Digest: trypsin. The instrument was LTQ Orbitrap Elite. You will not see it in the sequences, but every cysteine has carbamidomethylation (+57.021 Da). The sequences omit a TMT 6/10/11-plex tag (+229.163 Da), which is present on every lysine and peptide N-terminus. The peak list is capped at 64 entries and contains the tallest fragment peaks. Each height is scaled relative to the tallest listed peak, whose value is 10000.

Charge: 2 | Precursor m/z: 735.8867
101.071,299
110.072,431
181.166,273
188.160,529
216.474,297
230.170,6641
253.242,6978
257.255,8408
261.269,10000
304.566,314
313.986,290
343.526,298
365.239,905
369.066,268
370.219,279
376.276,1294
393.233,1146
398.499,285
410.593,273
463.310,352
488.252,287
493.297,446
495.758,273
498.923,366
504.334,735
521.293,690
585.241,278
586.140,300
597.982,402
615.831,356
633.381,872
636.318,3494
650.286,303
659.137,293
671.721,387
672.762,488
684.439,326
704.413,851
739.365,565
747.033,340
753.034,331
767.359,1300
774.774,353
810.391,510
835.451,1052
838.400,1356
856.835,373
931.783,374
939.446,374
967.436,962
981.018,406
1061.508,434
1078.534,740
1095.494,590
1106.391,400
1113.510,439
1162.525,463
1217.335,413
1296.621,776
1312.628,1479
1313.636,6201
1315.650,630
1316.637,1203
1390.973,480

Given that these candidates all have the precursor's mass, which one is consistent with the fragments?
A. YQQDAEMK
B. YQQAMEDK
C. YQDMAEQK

The answer is C.

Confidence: 99%
Fragment annotation: 376.28 y1, 504.33 y2, 633.38 y3, 704.41 y4, 835.45 y5, 1078.53 y7, 393.23 b1, 521.29 b2, 636.32 b3, 767.36 b4, 838.40 b5, 967.44 b6, 1095.49 b7, 1061.51 y7-NH3, 365.24 a1, 493.30 a2, 739.37 a4, 939.45 a6, 101.07 Imm-Q, 230.17 whole tag